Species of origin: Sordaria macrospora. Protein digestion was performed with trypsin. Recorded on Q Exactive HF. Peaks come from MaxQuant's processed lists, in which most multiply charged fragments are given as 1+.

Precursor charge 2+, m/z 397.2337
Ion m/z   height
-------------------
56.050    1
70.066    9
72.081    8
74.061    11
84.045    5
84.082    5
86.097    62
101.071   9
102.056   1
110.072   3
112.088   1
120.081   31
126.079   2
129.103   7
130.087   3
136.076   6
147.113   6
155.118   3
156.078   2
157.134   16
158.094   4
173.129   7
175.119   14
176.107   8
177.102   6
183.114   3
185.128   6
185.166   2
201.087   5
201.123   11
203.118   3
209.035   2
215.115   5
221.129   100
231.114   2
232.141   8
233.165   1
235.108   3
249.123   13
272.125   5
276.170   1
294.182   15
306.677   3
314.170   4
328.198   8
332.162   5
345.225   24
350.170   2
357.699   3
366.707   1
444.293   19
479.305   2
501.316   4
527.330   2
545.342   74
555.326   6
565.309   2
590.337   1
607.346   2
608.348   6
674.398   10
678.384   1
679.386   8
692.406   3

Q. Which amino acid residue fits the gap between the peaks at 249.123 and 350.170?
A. Peak-to-peak difference 101.047; matches threonine (T), residue mass 101.048.

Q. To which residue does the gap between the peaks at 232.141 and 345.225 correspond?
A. Gap: 113.084 | Match: leucine or isoleucine (L/I) | Residue mass: 113.084

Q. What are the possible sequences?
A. TFTVLGR
Confidence: 99%
Alternative assignments: nothing close

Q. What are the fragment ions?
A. 221.129 (a(2)), 545.342 (y(5)), 86.097 (imm L/I), 120.081 (imm F), 345.225 (y(3)), 444.293 (y(4)), 175.119 (y(1)), 249.123 (b(2)), 74.061 (a(1)), 201.123 (internal TV), 674.398 (y(6)-H2O), 72.081 (imm V), 328.198 (y(3)-NH3), 232.141 (y(2)), 173.129 (internal TV-CO), 215.115 (y(2)-NH3), 332.162 (b(3)-H2O), 158.094 (y(1)-NH3), 692.406 (y(6)), 183.114 (internal TV-H2O), 350.170 (b(3)), 231.114 (b(2)-H2O), 527.330 (y(5)-H2O), 112.088 (imm R-NH3)

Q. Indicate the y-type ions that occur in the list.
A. y1, y2, y3, y4, y5 and y6.

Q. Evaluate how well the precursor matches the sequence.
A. Computed m/z 397.2320, giving +4.4 ppm error.

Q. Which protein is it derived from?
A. Chromatin structure-remodeling complex protein RSC7 (SMACR_00826, A0A8S9A3B6), residues 187 to 193.

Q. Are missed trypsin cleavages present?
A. No missed sites.